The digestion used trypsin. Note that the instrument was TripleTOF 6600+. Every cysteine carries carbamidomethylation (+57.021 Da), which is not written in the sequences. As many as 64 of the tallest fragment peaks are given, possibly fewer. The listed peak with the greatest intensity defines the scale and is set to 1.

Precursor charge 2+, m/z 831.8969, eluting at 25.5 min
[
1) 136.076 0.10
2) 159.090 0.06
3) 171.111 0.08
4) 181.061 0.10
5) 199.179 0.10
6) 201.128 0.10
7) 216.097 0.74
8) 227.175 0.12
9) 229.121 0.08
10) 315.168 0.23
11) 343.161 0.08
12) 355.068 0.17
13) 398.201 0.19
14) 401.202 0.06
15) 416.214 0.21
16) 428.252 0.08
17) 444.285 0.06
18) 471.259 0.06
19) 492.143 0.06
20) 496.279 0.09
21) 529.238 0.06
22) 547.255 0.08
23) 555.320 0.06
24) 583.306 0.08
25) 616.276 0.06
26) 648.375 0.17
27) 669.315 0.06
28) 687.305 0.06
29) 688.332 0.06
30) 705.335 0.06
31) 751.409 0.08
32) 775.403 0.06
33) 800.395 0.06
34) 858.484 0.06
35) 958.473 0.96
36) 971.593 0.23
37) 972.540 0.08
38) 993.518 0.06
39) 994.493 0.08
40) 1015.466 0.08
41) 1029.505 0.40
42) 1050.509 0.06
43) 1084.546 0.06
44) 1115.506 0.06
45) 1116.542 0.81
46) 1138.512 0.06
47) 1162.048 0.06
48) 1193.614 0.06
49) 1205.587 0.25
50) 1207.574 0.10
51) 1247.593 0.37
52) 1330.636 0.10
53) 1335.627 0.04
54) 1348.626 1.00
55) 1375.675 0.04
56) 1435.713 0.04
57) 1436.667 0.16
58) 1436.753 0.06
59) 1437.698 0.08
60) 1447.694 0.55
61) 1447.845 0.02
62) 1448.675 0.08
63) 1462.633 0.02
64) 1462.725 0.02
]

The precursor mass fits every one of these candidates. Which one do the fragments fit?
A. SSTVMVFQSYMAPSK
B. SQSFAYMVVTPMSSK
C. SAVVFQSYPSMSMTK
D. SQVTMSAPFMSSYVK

D; SQVTMSAPFMSSYVK. Per candidate, the matched b and y ions number 0 for A, 2 for B, 0 for C and 13 for D.

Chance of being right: 99%
Fragment annotation:
| m/z | ion |
|---|---|
| 136.076 | Y immonium |
| 216.097 | b(2) |
| 315.168 | b(3) |
| 398.201 | b(4)-H2O |
| 416.214 | b(4) |
| 496.279 | y(4) |
| 529.238 | b(5)-H2O |
| 547.255 | b(5) |
| 583.306 | y(5) |
| 616.276 | b(6)-H2O |
| 687.305 | b(7)-H2O |
| 705.335 | b(7) |
| 958.473 | y(8) |
| 1029.505 | y(9) |
| 1116.542 | y(10) |
| 1247.593 | y(11) |
| 1330.636 | y(12)-H2O |
| 1348.626 | y(12) |
| 1447.694 | y(13) |